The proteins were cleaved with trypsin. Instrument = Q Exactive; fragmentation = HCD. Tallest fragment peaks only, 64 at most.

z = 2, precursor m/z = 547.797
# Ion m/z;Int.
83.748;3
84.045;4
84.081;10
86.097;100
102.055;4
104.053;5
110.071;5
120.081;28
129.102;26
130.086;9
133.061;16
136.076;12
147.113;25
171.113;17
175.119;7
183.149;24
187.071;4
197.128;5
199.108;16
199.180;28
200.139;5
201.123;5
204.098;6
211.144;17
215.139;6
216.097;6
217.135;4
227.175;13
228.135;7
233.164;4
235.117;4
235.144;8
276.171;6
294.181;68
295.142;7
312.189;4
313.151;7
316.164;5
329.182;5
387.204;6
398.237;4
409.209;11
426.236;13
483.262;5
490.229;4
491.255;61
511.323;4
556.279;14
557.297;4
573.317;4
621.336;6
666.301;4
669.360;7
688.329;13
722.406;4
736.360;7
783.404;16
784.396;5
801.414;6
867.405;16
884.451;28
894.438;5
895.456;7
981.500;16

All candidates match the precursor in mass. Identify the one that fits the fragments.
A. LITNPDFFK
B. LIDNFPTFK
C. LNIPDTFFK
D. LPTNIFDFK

The answer is D, LPTNIFDFK. Tally of matched b and y ions: 7 for A, 6 for B, 6 for C and 13 for D.

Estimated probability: 99%
Peak annotations: 84.081: imm K-17 | 86.097: imm L/I | 120.081: imm F | 129.102: y1-18 | 130.086: y1-17 | 147.113: y1 | 171.113: int. PT-28 | 183.149: a2 | 199.108: int. PT | 200.139: int. NI-28 | 211.144: b2 | 216.097: int. TN | 228.135: int. NI | 276.171: y2-18 | 294.181: y2 | 295.142: int. PTN-18 | 312.189: b3 | 313.151: int. PTN | 329.182: int. TNI | 398.237: a4 | 409.209: y3 | 426.236: b4 | 490.229: int. NIFD | 491.255: y8(2+) | 556.279: y4 | 669.360: y5 | 688.329: int. PTNIFD | 783.404: y6 | 801.414: b7 | 884.451: y7 | 981.500: y8